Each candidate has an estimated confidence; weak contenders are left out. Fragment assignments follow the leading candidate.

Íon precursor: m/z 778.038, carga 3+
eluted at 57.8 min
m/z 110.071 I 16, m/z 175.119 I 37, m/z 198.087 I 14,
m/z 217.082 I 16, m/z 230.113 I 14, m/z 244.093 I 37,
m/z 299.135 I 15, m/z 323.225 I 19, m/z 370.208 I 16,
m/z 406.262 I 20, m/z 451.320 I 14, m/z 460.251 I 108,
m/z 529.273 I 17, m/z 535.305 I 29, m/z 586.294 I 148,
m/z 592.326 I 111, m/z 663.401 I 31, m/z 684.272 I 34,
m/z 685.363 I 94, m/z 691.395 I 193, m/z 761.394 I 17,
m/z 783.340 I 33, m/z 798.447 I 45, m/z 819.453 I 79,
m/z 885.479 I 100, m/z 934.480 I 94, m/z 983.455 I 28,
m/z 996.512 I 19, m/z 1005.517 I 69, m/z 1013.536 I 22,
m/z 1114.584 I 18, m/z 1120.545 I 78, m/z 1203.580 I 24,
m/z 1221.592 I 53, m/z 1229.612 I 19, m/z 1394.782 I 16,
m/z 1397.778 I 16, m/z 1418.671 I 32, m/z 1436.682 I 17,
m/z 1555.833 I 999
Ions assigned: 175.119 is y1, 460.251 is y4, 684.272 is y6, 783.340 is y7, 983.455 is y9, 406.262 is b1, 535.305 is b2, 592.326 is b3, 691.395 is b4, 819.453 is b5, 934.480 is b6, 1005.517 is b7, 1120.545 is b8, 1221.592 is b9, 1436.682 is b11, 529.273 is y5-H3PO4, 586.294 is y6-H3PO4, 685.363 is y7-H3PO4, 798.447 is y8-H3PO4, 885.479 is y9-H3PO4, 1013.536 is y10-H3PO4, 1114.584 is y11-H3PO4, 1229.612 is y12-H3PO4, 1203.580 is b9-H2O, 1418.671 is b11-H2O, 663.401 is a4, 217.082 is int DT, 230.113 is int TQ, 244.093 is int QD
Top candidate: [TMTpro]-TEGVQDADTQSLVGS[Phospho]PSTR
Probability correct: 98%
Close rivals: nothing close
PTMs: a TMTpro tag on the N-terminus and phosphorylation on S15
Molecular formula: C86[13C]7H156N25[15N]2O40P
Calculated mass: 2331.0916 Da
Cleavages seen: 15 of 18
Source protein: Rho guanine nucleotide exchange factor 12 (Arhgef12, Q5BMA6)
Position in protein: 327-345
Precursor neutral mass: 2331.092 Da
Order not shown by the fragments: G14-S15, P16-T18

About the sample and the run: Origin (species): Rattus norvegicus. Proteolysis was carried out with trypsin. The mass spectrometer used for acquisition was Q Exactive HF.